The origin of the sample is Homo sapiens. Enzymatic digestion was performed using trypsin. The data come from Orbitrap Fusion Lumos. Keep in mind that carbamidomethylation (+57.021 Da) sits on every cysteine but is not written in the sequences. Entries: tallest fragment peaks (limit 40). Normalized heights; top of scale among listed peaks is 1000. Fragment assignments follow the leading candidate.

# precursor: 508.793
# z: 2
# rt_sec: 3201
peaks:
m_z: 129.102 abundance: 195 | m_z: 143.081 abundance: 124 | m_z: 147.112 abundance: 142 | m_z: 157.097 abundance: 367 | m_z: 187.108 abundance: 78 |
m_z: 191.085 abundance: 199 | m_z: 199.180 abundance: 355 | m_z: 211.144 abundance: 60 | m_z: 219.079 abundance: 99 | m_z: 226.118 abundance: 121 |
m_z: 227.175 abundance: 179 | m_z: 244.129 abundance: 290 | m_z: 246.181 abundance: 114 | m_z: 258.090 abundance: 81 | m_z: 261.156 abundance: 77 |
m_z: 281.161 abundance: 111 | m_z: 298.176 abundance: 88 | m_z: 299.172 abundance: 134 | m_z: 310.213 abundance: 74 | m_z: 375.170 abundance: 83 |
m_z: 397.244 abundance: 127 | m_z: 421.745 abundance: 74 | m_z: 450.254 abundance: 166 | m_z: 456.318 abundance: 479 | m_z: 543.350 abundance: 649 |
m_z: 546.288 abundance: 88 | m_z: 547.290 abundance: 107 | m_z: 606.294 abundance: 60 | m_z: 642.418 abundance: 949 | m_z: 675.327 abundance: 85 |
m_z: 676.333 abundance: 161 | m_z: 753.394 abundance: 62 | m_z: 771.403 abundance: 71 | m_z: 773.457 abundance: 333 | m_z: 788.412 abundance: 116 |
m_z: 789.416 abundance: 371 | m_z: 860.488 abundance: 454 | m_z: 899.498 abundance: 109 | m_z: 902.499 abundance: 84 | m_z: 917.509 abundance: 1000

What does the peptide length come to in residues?
The peptide is 10 residues long.

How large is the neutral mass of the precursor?
The neutral mass is 1015.571 Da, from (m/z − 1.00728) × 2.

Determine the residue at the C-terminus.
It is lysine (K).

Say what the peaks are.
147.112 -> y1 +K; 246.181 -> y2 +V; 456.318 -> y4 +PL; 543.350 -> y5 +S; 642.418 -> y6 +V; 773.457 -> y7 +M; 860.488 -> y8 +S; 917.509 -> y9 +G; 157.097 -> b2 +VG; 244.129 -> b3 +S; 375.170 -> b4 +M; 771.403 -> b8; 421.745 -> y8-H2O^2; 899.498 -> y9-H2O; 450.254 -> y9-H2O^2; 226.118 -> b3-H2O; 753.394 -> b8-H2O; 129.102 -> a2; 187.108 -> int. VS; 191.085 -> int. SM-CO; 211.144 -> int. PL; 219.079 -> int. SM; 298.176 -> int. SPL; 310.213 -> int. PLV; 397.244 -> int. VSPL

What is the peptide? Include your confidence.
* VGSMVSPLVK	secure, 99%

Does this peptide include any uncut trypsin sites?
None.

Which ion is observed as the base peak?
m/z 917.509 is y9: the last 9 residues (GSMVSPLVK), charge 1+.

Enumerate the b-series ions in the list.
b2, b3, b4 and b8.